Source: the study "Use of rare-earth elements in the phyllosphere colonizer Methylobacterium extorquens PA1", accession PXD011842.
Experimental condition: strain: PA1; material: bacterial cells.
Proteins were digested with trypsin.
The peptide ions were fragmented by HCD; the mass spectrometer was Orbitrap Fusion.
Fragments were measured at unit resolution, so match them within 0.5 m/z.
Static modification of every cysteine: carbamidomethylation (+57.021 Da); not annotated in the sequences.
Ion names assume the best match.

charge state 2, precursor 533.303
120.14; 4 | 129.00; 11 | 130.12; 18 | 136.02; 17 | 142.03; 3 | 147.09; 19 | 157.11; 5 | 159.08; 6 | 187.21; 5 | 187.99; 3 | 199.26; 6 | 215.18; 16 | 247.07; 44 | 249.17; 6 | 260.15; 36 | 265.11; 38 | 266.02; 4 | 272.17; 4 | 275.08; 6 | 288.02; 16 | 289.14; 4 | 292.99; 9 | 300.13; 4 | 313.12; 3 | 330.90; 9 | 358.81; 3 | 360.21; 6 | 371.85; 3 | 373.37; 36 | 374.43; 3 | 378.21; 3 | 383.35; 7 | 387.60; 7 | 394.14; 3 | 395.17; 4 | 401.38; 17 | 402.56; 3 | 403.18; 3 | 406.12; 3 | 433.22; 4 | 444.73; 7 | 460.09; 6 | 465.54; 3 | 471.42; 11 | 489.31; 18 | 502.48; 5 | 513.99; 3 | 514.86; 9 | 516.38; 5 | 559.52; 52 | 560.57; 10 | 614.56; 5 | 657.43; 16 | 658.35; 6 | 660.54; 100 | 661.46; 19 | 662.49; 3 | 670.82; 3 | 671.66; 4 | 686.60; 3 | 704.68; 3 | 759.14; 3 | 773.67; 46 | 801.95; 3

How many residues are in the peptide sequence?
8 residues long.

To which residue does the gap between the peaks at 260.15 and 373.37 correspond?
Between the peaks lies a gap of 113.22, matching leucine or isoleucine (L/I), for which the residue mass is 113.08.

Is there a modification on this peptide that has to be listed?
No.

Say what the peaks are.
y1 = 147.09; y2 = 260.15; y3 = 373.37; y4 = 559.52; y5 = 660.54; y5^2 = 330.90; y6 = 773.67; b2 = 292.99; y1-NH3 = 130.12; b2-H2O = 275.08; b4-H2O = 489.31; a2 = 265.11; Imm-Y = 136.02; Imm-W = 159.08; y3 13C = 374.43; y4 13C = 560.57; y5 13C = 661.46

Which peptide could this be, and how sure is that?
EYITWLLK, 99%

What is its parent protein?
L,D-transpeptidase family protein (KEC54_08040, A0A1P8QIM4), residues 340 to 347.

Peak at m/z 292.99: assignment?
The ion b2 gives the peak at m/z 292.99; it corresponds to the first 2 residues (EY), charge 1+.

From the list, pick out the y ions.
y1, y2, y3, y4, y5 and y6.